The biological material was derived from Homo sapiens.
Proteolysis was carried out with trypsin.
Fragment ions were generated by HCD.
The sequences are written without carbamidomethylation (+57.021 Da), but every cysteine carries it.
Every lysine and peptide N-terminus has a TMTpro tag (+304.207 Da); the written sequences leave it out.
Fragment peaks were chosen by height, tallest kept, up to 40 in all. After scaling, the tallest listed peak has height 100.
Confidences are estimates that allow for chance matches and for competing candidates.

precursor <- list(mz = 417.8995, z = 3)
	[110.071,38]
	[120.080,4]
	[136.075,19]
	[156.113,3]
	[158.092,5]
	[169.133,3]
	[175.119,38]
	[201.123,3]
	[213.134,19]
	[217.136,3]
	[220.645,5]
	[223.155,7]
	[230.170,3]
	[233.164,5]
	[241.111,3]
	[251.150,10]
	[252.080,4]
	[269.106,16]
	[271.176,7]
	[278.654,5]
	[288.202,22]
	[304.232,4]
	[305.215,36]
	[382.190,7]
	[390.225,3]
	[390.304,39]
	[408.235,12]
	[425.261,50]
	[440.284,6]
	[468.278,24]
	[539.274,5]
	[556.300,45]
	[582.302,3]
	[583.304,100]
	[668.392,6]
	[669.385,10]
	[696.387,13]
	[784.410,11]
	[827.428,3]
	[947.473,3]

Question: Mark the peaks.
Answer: y1 (175.12); y2 (288.20); y3 (425.26); y3++ (213.13); y4 (556.30); y4++ (278.65); y5 (669.39); y6 (784.41); b1 (468.28); b2 (583.30); b3 (696.39); b4 (827.43); y1-NH3 (158.09); y2-NH3 (271.18); y3-NH3 (408.24); y4-NH3 (539.27); a1 (440.28); a3 (668.39); int(HL-CO) (223.16); int(MH-CO) (241.11); int(HL) (251.15); int(MH) (269.11); int(IMH) (382.19); imm H (110.07); imm Y (136.08); whole tag (305.22)

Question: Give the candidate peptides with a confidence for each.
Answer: YDIMHLR, probability 0.99

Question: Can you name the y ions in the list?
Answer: y1, y2, y3, y4, y5 and y6.